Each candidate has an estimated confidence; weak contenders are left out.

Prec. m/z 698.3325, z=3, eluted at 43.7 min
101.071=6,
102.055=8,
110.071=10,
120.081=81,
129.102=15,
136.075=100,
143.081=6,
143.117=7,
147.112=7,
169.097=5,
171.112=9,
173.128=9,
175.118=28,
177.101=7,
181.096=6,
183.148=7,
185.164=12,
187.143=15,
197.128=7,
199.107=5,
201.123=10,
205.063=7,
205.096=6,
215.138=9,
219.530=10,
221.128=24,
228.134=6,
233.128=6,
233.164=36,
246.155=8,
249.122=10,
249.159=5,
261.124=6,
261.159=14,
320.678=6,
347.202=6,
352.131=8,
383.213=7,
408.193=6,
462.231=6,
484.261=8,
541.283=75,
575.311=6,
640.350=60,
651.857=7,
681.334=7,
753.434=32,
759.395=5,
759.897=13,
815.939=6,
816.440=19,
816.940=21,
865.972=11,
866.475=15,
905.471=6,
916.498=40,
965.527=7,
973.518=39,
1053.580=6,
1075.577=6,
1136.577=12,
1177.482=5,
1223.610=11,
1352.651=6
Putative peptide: FLM[Oxidation]GFEESYGYLVGTHAR
Confidence: 99%
Other candidates: none
Chemical formula: C96H137N23O28S
Calculated monoisotopic mass: 2091.9724 Da
Bond coverage: 14 of 17
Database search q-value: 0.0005
Peaks accounted for:
imm E	102.055
imm H	110.071
imm F	120.081
imm Y	136.075
y1	175.118
int(GF-CO)	177.101
int(M[Oxidation]G)	205.063
int(GF)	205.096
a2	233.164
y2	246.155
int(LM[Oxidation])	261.124
b2	261.159
y6 2+	320.678
int(M[Oxidation]GF)	352.131
y3	383.213
b3	408.193
y4	484.261
y5	541.283
y6	640.350
y7	753.434
y8	916.498
y9	973.518
y10	1136.577
b10	1177.482
y11	1223.610
y12	1352.651

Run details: Experimental condition: organism: Homo sapiens; material: ancient dental calculus; protein fraction: insoluble (GuHCl). Cleavage enzyme: trypsin.